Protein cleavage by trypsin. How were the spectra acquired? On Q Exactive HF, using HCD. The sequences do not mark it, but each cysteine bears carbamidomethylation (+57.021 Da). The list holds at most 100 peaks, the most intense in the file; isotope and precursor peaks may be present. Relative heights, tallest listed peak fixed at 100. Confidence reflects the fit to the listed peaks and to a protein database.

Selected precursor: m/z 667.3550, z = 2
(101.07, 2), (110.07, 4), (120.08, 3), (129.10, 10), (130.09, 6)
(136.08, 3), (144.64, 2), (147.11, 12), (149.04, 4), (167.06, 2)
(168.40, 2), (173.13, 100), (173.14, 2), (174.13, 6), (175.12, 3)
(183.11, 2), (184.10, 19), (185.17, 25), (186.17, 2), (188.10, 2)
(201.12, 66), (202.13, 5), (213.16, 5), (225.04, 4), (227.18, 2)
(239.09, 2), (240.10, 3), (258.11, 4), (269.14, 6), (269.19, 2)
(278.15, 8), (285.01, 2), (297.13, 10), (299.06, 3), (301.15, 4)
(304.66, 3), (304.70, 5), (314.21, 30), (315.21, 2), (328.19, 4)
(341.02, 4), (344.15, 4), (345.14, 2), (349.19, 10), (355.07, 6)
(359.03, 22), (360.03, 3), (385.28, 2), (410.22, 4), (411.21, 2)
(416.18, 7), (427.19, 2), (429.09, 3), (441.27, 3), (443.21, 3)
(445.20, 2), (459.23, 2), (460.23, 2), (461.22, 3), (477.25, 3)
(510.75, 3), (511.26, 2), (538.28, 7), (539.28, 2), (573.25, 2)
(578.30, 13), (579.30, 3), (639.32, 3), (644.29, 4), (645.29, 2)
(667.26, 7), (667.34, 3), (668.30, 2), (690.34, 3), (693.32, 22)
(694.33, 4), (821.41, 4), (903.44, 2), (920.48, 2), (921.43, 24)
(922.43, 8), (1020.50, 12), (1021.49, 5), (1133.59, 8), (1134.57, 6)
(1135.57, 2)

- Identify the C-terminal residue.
  Residue: lysine (K).

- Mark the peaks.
  147.11: y(1)
278.15: y(2)
349.19: y(3)
477.25: y(4)
578.30: y(5)
693.32: y(6)
921.43: y(7)
461.22: y(7)++
1020.50: y(8)
510.75: y(8)++
1133.59: y(9)
201.12: b(2)
314.21: b(3)
129.10: y(1)-H2O
130.09: y(1)-NH3
460.23: y(4)-NH3
183.11: b(2)-H2O
173.13: a(2)
185.17: int. LV-CO
213.16: int. LV
227.18: int. IL
301.15: int. TQA
328.19: int. VK[+100.0160]
344.15: int. K[+100.0160]D
345.14: int. DTQ
416.18: int. DTQA
441.27: int. LVK[+100.0160]
443.21: int. VK[+100.0160]D
573.25: int. K[+100.0160]DTQ
101.07: imm Q
174.13: a(2) iso1
186.17: int. LV-CO iso1
202.13: b(2) iso1
315.21: b(3) iso1
579.30: y(5) iso1
694.33: y(6) iso1
922.43: y(7) iso1

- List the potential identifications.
  SILVK[+100.0160]DTQAMK
Conf.: firm, 99%
Other contenders: -

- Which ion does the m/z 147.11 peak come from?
  m/z 147.11 is labelled y(1), which refers to the last residue (K), charge 1+.